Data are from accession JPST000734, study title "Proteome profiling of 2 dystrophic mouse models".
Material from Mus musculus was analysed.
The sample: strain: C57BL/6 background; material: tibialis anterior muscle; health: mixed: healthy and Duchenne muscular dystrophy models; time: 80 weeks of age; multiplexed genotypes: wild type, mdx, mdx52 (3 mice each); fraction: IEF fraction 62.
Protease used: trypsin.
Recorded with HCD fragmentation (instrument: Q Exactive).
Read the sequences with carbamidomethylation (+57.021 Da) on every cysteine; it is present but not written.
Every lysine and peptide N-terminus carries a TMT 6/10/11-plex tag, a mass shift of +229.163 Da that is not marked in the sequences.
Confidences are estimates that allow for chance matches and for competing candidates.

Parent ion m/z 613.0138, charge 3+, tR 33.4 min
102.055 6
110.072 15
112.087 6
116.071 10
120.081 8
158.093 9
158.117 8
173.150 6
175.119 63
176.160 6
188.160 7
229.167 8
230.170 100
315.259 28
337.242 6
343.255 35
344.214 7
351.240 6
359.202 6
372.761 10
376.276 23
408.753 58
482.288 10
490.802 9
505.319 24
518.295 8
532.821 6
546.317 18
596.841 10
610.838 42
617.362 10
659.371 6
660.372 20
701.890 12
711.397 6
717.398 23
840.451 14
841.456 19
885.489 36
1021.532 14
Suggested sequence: NKDFQEVTLER
Probability: 99%
PTMs: only the fixed ones; Monoisotopic mass: 1836.0147 Da; Share of listed intensity explained: 55%; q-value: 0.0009; Source protein: Cytosolic iron-sulfur assembly component 3 (Ciao3, Q7TMW6); Protein positions: 346-356; Species: Mus musculus; Order not shown by the fragments: T8-E10
Peak assignments: E immonium 102.055; R-NH3 immonium 112.087; F immonium 120.081; y1-NH3 158.093; y1 175.119; tag ion 230.170; b1 344.214; b2 2+ 351.240; b3 2+ 408.753; b4 2+ 482.288; y4 518.295; b5 2+ 546.317; b6 2+ 610.838; y5 617.362; b7 2+ 660.372; b8-H2O 2+ 701.890; y8 1021.532